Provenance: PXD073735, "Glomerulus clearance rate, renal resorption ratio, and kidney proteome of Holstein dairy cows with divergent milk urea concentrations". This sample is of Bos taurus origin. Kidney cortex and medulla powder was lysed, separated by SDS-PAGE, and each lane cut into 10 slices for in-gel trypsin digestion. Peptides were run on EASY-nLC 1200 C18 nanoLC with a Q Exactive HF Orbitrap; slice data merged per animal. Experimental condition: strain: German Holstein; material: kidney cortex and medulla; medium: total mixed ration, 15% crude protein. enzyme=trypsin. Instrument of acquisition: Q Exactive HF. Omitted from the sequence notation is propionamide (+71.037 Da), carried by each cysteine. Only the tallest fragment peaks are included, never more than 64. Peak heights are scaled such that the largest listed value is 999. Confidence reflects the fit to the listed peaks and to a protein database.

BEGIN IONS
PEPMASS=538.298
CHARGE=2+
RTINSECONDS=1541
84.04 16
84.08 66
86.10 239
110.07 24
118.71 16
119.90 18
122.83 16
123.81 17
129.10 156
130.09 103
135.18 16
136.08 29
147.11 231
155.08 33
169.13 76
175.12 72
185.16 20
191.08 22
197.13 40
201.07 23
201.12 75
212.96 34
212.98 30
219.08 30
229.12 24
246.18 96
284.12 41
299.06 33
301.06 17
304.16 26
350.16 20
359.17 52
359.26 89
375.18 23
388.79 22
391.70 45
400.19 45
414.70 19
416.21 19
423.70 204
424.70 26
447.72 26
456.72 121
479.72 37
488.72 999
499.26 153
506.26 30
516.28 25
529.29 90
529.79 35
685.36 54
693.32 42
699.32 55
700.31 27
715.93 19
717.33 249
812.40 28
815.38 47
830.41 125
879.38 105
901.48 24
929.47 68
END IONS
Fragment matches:
m/z 147.11: y1 +K
m/z 246.18: y2 +V
m/z 359.26: y3 +L
m/z 400.19: b3 +RNE
m/z 499.26: b4 +V
m/z 717.33: b5 +W[+31.9898]
m/z 359.17: b5^2
m/z 830.41: b6 +L
m/z 929.47: b7 +V
m/z 129.10: y1-H2O
m/z 130.09: y1-NH3
m/z 901.48: y7-H2O
m/z 699.32: b5-H2O
m/z 700.31: b5-NH3
m/z 350.16: b5-H2O^2
m/z 812.40: b6-H2O
m/z 529.29: prec-H2O^2
m/z 529.79: prec-NH3^2
m/z 84.04: imm E-H2O
m/z 84.08: imm K-NH3
m/z 86.10: imm L/I
Top candidate: RNEVW[+31.9898]LVK 0.90
Modified residues: dioxidation on W5; Share of listed intensity explained: 43%; Bonds covered: 5 of 7; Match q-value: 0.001; Precursor neutral mass: 1074.581 Da; Order not fixed by the main ion series: R1-E3